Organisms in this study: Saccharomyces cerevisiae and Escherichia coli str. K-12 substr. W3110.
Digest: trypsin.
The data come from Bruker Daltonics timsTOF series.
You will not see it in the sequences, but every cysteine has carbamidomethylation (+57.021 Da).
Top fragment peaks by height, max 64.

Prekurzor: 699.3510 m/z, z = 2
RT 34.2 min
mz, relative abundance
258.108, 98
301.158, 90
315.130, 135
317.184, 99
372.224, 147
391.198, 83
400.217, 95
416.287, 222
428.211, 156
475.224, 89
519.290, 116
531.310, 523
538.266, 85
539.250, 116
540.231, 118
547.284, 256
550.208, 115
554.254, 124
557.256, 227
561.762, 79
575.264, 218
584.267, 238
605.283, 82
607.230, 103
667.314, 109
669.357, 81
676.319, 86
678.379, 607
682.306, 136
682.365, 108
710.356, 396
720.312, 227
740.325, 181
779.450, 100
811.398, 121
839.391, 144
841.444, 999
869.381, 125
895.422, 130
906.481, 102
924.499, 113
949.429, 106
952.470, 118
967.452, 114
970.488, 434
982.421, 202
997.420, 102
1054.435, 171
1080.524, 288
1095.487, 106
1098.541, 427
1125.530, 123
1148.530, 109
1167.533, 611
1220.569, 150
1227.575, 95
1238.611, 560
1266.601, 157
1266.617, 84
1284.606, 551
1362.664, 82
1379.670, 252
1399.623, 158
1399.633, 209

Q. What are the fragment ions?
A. {"int. EQ": 258.108, "int. GEQ": 315.130, "int. FDK": 391.198, "a4": 400.217, "y4": 416.287, "b4": 428.211, "y5": 531.310, "b5-H2O": 539.250, "b5-NH3": 540.231, "int. EQEY": 550.208, "b5": 557.256, "b10-H2O²⁺": 575.264, "b10²⁺": 584.267, "y10-H2O²⁺": 605.283, "y6": 678.379, "b6": 720.312, "y7": 841.444, "y8-H2O": 952.470, "y8": 970.488, "b8": 982.421, "y9-H2O": 1080.524, "y9": 1098.541, "b10": 1167.533, "y10": 1227.575, "b11": 1266.601, "y11": 1284.606}

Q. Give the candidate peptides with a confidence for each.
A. IGEQEYFDKGVL (prob. 99%)

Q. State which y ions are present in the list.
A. y4, y5, y6, y7, y8, y9, y10 and y11.